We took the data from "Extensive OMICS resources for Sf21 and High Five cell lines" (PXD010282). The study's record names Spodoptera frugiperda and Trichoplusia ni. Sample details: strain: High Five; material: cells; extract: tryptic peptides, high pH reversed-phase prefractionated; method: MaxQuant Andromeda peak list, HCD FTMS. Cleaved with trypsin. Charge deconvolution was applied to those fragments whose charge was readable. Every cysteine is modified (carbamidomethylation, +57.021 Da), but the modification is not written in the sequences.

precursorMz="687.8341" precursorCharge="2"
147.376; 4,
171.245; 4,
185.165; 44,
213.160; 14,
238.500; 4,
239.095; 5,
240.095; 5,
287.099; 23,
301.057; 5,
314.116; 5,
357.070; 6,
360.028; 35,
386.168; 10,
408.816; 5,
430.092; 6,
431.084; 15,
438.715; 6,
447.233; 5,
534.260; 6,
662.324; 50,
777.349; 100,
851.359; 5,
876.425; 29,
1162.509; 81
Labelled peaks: 447.233 [y5]; 534.260 [y6 +S]; 662.324 [y8 +GA]; 777.349 [y9 +N[+0.9840]]; 876.425 [y10 +V]; 438.715 [y10++]; 1162.509 [y14]; 213.160 [b2 +IV]; 185.165 [a2]; 287.099 [internal GGGD]
Top candidate: IVGGGDVN[+0.9840]GASAGSGR
Posterior probability: 90%
Could also be: none
Modified residues: deamidation on N8
Calculated mass: 1373.6535 Da
Mass error: +0.1 ppm
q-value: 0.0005
Measured neutral mass: 1373.654 Da